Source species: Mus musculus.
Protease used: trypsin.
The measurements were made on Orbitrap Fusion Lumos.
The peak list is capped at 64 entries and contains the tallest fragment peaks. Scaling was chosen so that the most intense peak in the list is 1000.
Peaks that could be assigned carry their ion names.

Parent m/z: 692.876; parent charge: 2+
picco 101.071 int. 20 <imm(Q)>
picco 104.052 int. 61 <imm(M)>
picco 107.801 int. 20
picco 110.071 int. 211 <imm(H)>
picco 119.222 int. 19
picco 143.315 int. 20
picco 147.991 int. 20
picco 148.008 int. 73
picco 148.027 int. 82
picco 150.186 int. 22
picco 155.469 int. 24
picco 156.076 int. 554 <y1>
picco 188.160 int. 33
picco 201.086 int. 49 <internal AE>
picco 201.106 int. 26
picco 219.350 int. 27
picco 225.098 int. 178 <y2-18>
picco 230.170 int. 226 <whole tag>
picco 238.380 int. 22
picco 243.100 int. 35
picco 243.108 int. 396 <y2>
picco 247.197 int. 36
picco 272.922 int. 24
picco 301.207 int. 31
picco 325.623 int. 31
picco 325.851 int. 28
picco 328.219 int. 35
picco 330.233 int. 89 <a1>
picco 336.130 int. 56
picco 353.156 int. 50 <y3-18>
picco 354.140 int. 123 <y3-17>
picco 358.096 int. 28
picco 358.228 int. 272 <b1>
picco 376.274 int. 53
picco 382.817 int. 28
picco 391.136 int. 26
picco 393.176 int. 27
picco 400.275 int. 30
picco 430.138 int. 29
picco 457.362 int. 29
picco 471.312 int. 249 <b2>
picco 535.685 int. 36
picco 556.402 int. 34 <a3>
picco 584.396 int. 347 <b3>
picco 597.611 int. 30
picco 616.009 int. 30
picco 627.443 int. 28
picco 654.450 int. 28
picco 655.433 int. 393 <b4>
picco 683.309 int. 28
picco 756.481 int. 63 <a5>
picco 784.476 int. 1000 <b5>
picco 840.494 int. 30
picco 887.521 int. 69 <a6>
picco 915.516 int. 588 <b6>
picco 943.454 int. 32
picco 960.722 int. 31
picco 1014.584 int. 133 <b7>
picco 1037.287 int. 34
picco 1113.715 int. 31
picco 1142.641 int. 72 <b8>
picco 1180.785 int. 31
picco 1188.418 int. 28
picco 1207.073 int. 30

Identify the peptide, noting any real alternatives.
(tmt)-QLLAEMVQSH - 99%

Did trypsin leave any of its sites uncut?
The peptide contains none.

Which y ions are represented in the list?
y1 and y2.